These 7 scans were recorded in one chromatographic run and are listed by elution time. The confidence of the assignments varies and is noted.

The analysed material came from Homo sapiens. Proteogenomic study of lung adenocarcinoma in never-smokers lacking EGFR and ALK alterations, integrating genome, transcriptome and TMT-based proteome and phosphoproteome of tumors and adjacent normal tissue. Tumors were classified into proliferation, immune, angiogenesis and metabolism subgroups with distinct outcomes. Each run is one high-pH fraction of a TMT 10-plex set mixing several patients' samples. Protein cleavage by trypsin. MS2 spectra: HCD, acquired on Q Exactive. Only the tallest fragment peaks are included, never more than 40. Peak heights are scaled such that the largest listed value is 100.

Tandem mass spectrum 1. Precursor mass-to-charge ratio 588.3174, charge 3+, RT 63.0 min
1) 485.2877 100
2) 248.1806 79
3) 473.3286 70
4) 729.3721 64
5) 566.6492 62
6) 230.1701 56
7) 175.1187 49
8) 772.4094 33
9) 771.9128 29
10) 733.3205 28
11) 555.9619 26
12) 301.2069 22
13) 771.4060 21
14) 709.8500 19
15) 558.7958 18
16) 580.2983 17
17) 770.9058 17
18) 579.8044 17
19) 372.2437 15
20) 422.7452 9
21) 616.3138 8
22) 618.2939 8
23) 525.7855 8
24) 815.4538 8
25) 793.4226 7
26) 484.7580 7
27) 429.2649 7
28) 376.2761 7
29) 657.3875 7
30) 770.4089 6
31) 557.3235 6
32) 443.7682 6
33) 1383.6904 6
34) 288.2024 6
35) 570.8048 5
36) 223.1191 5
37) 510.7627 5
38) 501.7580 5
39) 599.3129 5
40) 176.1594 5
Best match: (tmt)-AAGQGDM(ox)RQEPK(tmt) picked at isotope +1
Chance of being right: 99%
Formula: C67[13C]8H126N20[15N]2O24S
Species: Homo sapiens
Fragment matches:
y1: 376.2761
y2: 473.3286
y5++: 443.7682
b1: 301.2069
b2: 372.2437
b3: 429.2649
b4: 557.3235
b6: 729.3721
precursor-CH4SO+++: 566.6492
cleaved tag: 230.1701

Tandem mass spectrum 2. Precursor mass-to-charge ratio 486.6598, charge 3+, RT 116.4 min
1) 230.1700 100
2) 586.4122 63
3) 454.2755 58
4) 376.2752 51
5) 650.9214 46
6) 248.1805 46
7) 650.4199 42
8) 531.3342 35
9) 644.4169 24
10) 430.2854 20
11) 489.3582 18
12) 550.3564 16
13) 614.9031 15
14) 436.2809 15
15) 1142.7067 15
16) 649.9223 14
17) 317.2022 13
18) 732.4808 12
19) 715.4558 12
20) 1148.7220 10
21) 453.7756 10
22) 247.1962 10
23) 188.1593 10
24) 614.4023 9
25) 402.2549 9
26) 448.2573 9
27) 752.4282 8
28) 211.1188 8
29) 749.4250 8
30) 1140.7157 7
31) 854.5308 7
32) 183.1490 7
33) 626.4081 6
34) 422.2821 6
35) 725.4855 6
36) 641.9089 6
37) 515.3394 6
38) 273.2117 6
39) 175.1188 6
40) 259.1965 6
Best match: (tmt)-SLTLARPLK(tmt) picked at isotope +1
Chance of being right: 99%
Formula: C61[13C]8H123N15[15N]2O16
Species: Homo sapiens
Fragment matches:
y1: 376.2752
y2: 489.3582
y3: 586.4122
b1: 317.2022
b2: 430.2854
b3: 531.3342
b4: 644.4169
b5: 715.4558
b6++: 436.2809
y4-NH3: 725.4855
b4-H2O: 626.4081
b6-NH3: 854.5308
cleaved tag: 230.1700

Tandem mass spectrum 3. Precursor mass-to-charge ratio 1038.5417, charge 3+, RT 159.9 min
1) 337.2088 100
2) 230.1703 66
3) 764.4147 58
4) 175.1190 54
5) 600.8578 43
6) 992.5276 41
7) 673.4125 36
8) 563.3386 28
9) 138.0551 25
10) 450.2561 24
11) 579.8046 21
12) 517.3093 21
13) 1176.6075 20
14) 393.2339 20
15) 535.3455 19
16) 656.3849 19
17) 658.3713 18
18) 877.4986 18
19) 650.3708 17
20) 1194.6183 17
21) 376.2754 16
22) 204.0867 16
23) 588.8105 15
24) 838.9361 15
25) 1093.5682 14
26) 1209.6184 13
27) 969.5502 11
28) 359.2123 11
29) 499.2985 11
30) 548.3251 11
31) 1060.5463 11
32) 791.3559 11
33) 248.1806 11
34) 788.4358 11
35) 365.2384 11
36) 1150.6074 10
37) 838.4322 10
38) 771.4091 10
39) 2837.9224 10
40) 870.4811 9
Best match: (tmt)-YGISNIDTTIEGTSDDLTVVDAASLRR picked at isotope +2
Chance of being right: 99%
Formula: C129[13C]4H220N35[15N]O49
Species: Homo sapiens
Fragment matches:
y1: 175.1190
y6: 673.4125
y6++: 337.2088
y7: 788.4358
y11++: 600.8578
y12++: 658.3713
y16++: 838.4322
y20++: 1060.5463
b1: 393.2339
b2: 450.2561
b3: 563.3386
b4: 650.3708
b5: 764.4147
b6: 877.4986
b7: 992.5276
b8: 1093.5682
b9: 1194.6183
y6-NH3: 656.3849
y7-NH3: 771.4091
y8-NH3: 870.4811
y9-NH3: 969.5502
b9-H2O: 1176.6075
a1: 365.2384
a3: 535.3455
cleaved tag: 230.1703
y16++ isotope: 838.9361

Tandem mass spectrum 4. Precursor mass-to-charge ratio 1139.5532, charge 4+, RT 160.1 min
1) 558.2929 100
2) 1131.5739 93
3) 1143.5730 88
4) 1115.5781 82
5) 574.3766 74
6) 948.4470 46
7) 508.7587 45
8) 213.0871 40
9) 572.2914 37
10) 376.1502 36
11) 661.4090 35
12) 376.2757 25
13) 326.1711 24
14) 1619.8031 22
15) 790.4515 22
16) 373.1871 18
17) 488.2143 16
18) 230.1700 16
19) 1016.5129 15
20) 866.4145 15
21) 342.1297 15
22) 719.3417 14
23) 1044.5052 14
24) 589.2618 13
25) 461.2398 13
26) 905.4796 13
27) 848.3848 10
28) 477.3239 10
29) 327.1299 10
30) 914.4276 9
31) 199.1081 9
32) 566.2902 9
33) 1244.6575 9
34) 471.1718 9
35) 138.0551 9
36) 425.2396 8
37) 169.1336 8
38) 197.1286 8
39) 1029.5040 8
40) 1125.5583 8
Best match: (tmt)-SESGEEM(ox)LVPFQDTPVEVEQNTELPDYLPEDESPTK(tmt) picked at isotope +2
Chance of being right: 80%
Fragment matches:
y1: 376.2757
y2: 477.3239
y3: 574.3766
y4: 661.4090
y5: 790.4515
y6: 905.4796
y8: 1131.5739
y8++: 566.2902
y9: 1244.6575
y12: 1619.8031
b5: 719.3417
b6: 848.3848
y7-H2O: 1016.5129
y7-H2O++: 508.7587
b4-H2O: 572.2914
b8-CH4SO: 1044.5052
b9-CH4SO: 1143.5730
int. VP-CO: 169.1336
int. VP: 197.1286
int. TP: 199.1081
int. PD: 213.0871
int. PVE: 326.1711
int. PED: 342.1297
int. PFQ: 373.1871
int. PDY: 376.1502
int. PVEV: 425.2396
int. PEDE: 471.1718
int. PFQD: 488.2143
int. PFQDT: 589.2618
cleaved tag: 230.1700

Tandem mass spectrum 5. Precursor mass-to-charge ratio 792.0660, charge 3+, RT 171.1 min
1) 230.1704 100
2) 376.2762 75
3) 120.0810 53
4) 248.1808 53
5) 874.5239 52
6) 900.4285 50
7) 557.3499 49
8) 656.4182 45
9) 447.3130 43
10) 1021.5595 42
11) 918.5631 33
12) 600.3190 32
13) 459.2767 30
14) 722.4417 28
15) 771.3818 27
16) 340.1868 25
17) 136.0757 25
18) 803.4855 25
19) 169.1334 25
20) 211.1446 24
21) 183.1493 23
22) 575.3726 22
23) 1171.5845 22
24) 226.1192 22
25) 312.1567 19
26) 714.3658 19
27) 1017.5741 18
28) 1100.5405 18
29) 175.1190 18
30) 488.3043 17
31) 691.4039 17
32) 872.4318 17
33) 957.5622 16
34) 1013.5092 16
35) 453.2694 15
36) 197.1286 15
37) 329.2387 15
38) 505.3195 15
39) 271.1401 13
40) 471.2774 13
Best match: (tmt)-GPSENGELSAPLELGSMVNGVS picked at isotope +1
Chance of being right: 85%
Formula: C97[13C]4H166N25[15N]O37S
Species: Homo sapiens
Fragment matches:
b3: 471.2774
b4: 600.3190
b5: 714.3658
b6: 771.3818
b7: 900.4285
b8: 1013.5092
b9: 1100.5405
b10: 1171.5845
b3-H2O: 453.2694
a7: 872.4318
cleaved tag: 230.1704

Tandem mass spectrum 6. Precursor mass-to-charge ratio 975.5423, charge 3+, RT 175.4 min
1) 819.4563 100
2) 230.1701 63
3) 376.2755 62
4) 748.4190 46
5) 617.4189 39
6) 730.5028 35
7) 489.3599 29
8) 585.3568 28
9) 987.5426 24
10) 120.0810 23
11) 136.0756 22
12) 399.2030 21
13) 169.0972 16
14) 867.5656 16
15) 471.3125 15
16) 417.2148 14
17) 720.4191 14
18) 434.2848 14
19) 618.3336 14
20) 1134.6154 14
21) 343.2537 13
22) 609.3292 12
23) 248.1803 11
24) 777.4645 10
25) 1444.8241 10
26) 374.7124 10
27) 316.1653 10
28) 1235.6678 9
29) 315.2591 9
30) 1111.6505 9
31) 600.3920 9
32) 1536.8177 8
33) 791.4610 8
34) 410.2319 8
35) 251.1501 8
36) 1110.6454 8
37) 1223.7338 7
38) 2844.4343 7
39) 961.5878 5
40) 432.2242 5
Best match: (tmt)-IQNYAPAFTMLGYLNEHLQLK(tmt) picked at isotope +2
Chance of being right: 99%
Formula: C130[13C]8H214N30[15N]2O35S
Species: Homo sapiens
Fragment matches:
y1: 376.2755
y2: 489.3599
y3: 617.4189
y4: 730.5028
y5: 867.5656
y5++: 434.2848
y7: 1110.6454
y8: 1223.7338
b1: 343.2537
b2: 471.3125
b3: 585.3568
b4: 748.4190
b5: 819.4563
b7: 987.5426
b8: 1134.6154
b9: 1235.6678
b12: 1536.8177
y3-NH3: 600.3920
a1: 315.2591
a5: 791.4610
int. AP: 169.0972
int. HL: 251.1501
int. PAF: 316.1653
int. PAFT: 417.2148
immonium F: 120.0810
immonium Y: 136.0756
cleaved tag: 230.1701
y7 isotope: 1111.6505

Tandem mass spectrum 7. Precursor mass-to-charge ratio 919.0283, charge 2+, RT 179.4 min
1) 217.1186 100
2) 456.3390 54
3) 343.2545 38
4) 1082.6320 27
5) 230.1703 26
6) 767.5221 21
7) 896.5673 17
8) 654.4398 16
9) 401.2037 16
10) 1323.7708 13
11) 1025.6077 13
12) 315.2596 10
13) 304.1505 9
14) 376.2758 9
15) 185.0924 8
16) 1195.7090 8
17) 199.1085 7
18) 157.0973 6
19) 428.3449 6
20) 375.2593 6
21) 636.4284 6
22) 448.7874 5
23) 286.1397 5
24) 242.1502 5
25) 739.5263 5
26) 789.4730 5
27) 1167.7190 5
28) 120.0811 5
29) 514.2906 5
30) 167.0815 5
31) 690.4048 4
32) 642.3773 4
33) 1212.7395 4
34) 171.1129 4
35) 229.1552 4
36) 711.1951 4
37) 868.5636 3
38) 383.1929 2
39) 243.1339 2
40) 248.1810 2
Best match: (tmt)-IIPTLEEGLQLPSPT
Chance of being right: 99%
Formula: C81[13C]4H142N17[15N]O26
Species: Homo sapiens
Fragment matches:
y2: 217.1186
y3: 304.1505
y4: 401.2037
y5: 514.2906
b1: 343.2545
b2: 456.3390
b4: 654.4398
b5: 767.5221
b6: 896.5673
b7: 1025.6077
b8: 1082.6320
b9: 1195.7090
b10: 1323.7708
y2-H2O: 199.1085
y3-H2O: 286.1397
y4-H2O: 383.1929
b4-H2O: 636.4284
a1: 315.2596
a2: 428.3449
a5: 739.5263
a9: 1167.7190
int. PS-CO: 157.0973
int. PS-H2O: 167.0815
int. GL: 171.1129
int. PS: 185.0924
int. LQ: 242.1502
int. LE: 243.1339
cleaved tag: 230.1703